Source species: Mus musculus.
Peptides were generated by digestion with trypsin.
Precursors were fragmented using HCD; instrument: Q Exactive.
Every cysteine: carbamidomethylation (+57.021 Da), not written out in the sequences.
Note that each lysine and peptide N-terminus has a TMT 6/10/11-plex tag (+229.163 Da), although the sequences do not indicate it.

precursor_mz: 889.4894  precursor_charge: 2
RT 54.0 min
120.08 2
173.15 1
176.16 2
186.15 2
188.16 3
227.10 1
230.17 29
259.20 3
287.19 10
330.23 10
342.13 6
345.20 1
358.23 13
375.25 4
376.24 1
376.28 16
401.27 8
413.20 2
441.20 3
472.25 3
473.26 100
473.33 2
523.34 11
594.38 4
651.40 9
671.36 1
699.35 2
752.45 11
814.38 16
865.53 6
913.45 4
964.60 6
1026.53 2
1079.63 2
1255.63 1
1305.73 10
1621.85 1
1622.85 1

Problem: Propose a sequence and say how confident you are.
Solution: GADPEDVITGAFK
Est. probability: 0.99
Next best: none close

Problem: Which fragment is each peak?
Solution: [(120.08, "immonium F"), (227.10, "int(PE)"), (230.17, "tag ion"), (259.20, "a1"), (287.19, "b1"), (330.23, "a2"), (342.13, "int(DPE)"), (358.23, "b2"), (376.28, "y1"), (441.20, "int(PEDV)"), (473.26, "b3"), (523.34, "y2"), (594.38, "y3"), (651.40, "y4"), (671.36, "a5"), (699.35, "b5"), (752.45, "y5"), (814.38, "b6"), (865.53, "y6"), (913.45, "b7"), (964.60, "y7"), (1026.53, "b8"), (1079.63, "y8"), (1255.63, "b11"), (1305.73, "y10")]

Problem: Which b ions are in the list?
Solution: b1, b2, b3, b5, b6, b7, b8 and b11.

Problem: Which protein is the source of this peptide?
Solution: Myosin regulatory light chain 11 (Myl11, P97457), residues 93 to 105; it is shared, with other genes numbering 1.